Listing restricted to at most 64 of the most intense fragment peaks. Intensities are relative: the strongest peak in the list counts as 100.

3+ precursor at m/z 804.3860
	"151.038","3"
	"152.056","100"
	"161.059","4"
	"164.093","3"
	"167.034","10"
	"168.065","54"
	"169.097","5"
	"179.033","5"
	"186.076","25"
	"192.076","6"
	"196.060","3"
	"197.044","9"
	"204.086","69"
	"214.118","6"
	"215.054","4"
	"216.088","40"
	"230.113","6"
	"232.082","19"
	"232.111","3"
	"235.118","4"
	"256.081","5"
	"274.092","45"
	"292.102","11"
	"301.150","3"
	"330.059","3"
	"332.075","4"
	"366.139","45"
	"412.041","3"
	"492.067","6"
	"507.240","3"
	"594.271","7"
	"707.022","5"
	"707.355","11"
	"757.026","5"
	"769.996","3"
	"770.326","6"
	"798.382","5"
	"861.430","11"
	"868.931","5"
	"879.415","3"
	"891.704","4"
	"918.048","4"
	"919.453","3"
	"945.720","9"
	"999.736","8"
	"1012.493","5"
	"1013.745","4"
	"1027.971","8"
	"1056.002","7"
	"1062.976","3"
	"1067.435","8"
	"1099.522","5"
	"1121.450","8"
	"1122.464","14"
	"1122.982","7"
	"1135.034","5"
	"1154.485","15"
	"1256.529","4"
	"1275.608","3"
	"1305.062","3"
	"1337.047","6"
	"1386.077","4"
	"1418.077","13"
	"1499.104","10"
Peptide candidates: {"AAASSGETPHQVGQTQGPISGDTSK": "fairly confident"}
Elemental formula: C98H159N31O40 | Observed mass: 2410.136 Da | Specificity: one end was not made by the enzyme | Order not fixed by the main ion series: G6-E7, P9-V12, G13-Q16, G17-P18, G21-K25
Explained peaks:
	"151.038","3" [n/a]
	"152.056","100" [n/a]
	"161.059","4" [n/a]
	"164.093","3" [n/a]
	"167.034","10" [n/a]
	"168.065","54" [n/a]
	"169.097","5" [n/a]
	"179.033","5" [n/a]
	"186.076","25" [n/a]
	"192.076","6" [n/a]
	"196.060","3" [n/a]
	"197.044","9" [n/a]
	"204.086","69" [n/a]
	"214.118","6" [b3]
	"215.054","4" [n/a]
	"216.088","40" [n/a]
	"230.113","6" [n/a]
	"232.082","19" [n/a]
	"232.111","3" [n/a]
	"235.118","4" [n/a]
	"256.081","5" [n/a]
	"274.092","45" [n/a]
	"292.102","11" [n/a]
	"301.150","3" [b4]
	"330.059","3" [n/a]
	"332.075","4" [n/a]
	"366.139","45" [n/a]
	"412.041","3" [n/a]
	"492.067","6" [n/a]
	"507.240","3" [y5]
	"594.271","7" [y6]
	"707.022","5" [n/a]
	"707.355","11" [y7]
	"757.026","5" [y23+++]
	"769.996","3" [n/a]
	"770.326","6" [n/a]
	"798.382","5" [precursor-H2O+++]
	"861.430","11" [y9]
	"868.931","5" [y17++]
	"879.415","3" [n/a]
	"891.704","4" [n/a]
	"918.048","4" [n/a]
	"919.453","3" [y18++]
	"945.720","9" [n/a]
	"999.736","8" [n/a]
	"1012.493","5" [y20++]
	"1013.745","4" [n/a]
	"1027.971","8" [n/a]
	"1056.002","7" [y21++]
	"1062.976","3" [n/a]
	"1067.435","8" [n/a]
	"1099.522","5" [y22++]
	"1121.450","8" [n/a]
	"1122.464","14" [n/a]
	"1122.982","7" [n/a]
	"1135.034","5" [y23++]
	"1154.485","15" [n/a]
	"1256.529","4" [n/a]
	"1275.608","3" [y13]
	"1305.062","3" [n/a]
	"1337.047","6" [n/a]
	"1386.077","4" [n/a]
	"1418.077","13" [n/a]
	"1499.104","10" [n/a]

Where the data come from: Protein cleavage by trypsin. Acquired with HCD fragmentation.